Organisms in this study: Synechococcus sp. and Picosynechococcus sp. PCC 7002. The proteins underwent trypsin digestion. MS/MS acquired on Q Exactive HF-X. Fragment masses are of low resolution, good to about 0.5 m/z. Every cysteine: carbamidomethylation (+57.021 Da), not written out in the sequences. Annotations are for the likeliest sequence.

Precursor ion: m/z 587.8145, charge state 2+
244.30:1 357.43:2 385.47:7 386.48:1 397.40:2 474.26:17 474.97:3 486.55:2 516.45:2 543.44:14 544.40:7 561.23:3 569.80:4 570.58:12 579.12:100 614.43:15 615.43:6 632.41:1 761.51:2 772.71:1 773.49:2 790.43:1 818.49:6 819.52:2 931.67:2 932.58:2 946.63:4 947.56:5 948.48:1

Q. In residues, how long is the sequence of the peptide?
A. It has 11 residues.

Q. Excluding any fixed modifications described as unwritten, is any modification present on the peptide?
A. No, none.

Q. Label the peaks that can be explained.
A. 385.47 -> y3 +PIR, 486.55 -> y4 +T, 543.44 -> y5 +G, 614.43 -> y6 +A, 818.49 -> y8 +GF, 931.67 -> y9 +L, 561.23 -> b5, 632.41 -> b6 +A, 397.40 -> b4-NH3, 579.12 -> parent-H2O++, 386.48 -> y3 isotope, 819.52 -> y8 isotope, 932.58 -> y9 isotope

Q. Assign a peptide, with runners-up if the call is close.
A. QDLGFAGTPIR (confident)

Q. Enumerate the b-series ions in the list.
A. b5 and b6.